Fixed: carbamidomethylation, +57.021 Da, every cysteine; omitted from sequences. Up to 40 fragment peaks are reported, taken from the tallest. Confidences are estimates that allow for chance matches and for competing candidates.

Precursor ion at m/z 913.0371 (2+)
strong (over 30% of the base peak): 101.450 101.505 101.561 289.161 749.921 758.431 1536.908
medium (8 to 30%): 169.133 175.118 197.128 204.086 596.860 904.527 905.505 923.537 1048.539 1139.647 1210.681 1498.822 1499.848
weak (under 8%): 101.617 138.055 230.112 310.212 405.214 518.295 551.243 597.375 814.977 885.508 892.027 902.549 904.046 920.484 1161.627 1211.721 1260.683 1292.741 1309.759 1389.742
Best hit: PVIPPELRPLVPLDGGR
Assignment confidence: 90%
Error: -1.4 ppm
Share of listed intensity explained: 49%
Bond coverage: 6 of 16
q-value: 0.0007
Observed mass: 1824.060 Da
Termini: one end was not made by the enzyme
Residues the ladder does not order: P1-V2, P4-E6, L7-R8, P9-D14
Assigned peaks: 175.118 (y1); 289.161 (y3); 596.860 (y11++); 758.431 (y14++); 814.977 (y15++); 197.128 (b2); 310.212 (b3); 902.549 (b8); 1536.908 (b14); 1498.822 (y14-NH3); 749.921 (y14-NH3++); 885.508 (b8-NH3); 597.375 (b11-H2O++); 169.133 (a2); 904.527 (prec-NH3++)

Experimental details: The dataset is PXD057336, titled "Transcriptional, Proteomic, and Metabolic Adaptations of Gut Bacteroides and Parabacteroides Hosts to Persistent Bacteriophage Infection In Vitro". Digestion enzyme: trypsin. Data were collected with HCD fragmentation on Orbitrap Exploris 480.